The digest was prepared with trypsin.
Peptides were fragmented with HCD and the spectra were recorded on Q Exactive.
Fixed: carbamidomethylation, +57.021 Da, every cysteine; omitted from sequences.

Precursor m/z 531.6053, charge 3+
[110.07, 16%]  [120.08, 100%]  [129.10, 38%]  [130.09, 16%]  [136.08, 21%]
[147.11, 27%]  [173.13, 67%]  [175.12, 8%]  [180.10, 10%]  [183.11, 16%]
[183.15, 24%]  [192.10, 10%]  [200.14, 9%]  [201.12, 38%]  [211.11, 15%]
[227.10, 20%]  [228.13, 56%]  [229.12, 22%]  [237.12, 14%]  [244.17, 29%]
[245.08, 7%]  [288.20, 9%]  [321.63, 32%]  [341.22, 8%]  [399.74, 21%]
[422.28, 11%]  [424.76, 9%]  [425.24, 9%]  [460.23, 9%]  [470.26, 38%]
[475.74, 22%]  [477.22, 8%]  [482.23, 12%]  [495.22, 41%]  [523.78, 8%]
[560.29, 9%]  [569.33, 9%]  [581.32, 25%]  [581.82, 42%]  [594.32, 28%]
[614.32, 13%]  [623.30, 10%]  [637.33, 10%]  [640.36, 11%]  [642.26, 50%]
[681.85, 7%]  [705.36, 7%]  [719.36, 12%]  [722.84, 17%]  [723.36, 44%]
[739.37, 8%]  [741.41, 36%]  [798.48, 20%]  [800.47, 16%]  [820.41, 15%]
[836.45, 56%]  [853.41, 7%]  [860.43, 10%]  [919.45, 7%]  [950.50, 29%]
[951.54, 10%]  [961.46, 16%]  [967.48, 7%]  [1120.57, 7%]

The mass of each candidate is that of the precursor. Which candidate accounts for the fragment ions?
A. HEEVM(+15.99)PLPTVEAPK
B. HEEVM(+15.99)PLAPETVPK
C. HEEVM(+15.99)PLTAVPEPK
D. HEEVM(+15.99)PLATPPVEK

Result: C, HEEVM(+15.99)PLTAVPEPK.

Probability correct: 99%
Ions assigned: 147.11 = y(1); 244.17 = y(2); 470.26 = y(4); 569.33 = y(5); 640.36 = y(6); 741.41 = y(7); 495.22 = b(4); 642.26 = b(5); 321.63 = b(5)^2+; 477.22 = b(8)^2+; 129.10 = y(1)-H2O; 130.09 = y(1)-NH3; 719.36 = y(13)-H2O^2+; 110.07 = immonium H